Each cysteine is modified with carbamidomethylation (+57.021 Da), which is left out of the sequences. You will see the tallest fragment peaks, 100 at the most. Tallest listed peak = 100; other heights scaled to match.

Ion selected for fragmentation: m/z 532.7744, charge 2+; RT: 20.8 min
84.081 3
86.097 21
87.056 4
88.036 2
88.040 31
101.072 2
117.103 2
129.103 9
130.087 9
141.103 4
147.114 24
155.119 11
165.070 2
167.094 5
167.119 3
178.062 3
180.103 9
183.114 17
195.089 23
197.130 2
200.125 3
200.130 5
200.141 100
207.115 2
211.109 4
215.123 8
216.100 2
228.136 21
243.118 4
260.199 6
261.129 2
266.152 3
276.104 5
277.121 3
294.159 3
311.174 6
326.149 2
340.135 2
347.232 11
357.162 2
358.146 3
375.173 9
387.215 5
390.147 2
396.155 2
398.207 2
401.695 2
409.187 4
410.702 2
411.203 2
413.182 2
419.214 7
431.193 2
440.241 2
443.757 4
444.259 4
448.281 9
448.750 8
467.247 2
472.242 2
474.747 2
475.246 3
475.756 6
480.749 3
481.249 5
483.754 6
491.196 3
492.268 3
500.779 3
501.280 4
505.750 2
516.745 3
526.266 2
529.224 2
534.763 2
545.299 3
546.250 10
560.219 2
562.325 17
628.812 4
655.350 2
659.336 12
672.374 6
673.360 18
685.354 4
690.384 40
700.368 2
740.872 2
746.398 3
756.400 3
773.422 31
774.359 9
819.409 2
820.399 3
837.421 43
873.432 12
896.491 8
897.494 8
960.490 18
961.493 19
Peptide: NLM[Oxidation]QNTSIK (99%)
Modified residues: oxidation on M3 | Theoretical neutral mass: 1063.5332 Da | Error: +1.0 ppm | Share of listed intensity explained: 58% | Backbone bonds with an ion: 8 of 8 | Source protein: Multifunctional fusion protein (secD, A0AAD1BFM7) | Location: 664-672 | Observed mass: 1063.534 Da
Labelled peaks:
- 200.141: a2
- 837.421: y7
- 690.384: y6
- 773.422: y7-CH4SO
- 147.114: y1
- 86.097: imm. L/I
- 228.136: b2
- 673.360: y6-NH3
- 562.325: y5
- 347.232: y3
- 130.087: y1-NH3
- 448.281: y4
- 129.103: y1-H2O
- 375.173: b3
- 419.214: y7²⁺
- 475.756: y8²⁺
- 311.174: b3-CH4SO
- 260.199: y2
- 672.374: y6-H2O
- 387.215: y7-CH4SO²⁺
- 276.104: internal M[Oxidation]Q
- 211.109: b2-NH3
- 87.056: a1
- 443.757: y8-CH4SO²⁺
- 820.399: y7-NH3
- 84.081: imm. K-NH3
- 358.146: b3-NH3
- 500.779: prec-CH4SO²⁺
- 491.196: internal M[Oxidation]QNT
- 545.299: y5-NH3
- 261.129: internal LM[Oxidation]
- 819.409: y7-H2O
- 390.147: internal M[Oxidation]QN
- 357.162: b3-H2O
- 101.072: imm. Q
- 467.247: y8-NH3²⁺
- 410.702: y7-NH3²⁺
- 431.193: internal QNTS
- 216.100: internal NT

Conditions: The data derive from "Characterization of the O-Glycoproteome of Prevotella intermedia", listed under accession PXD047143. Sample organism: Prevotella intermedia ATCC 25611 = DSM 20706. Conditions of this sample: strain: ATCC 25611. The protease here was trypsin. Measurements were performed with Orbitrap Fusion Lumos as the instrument.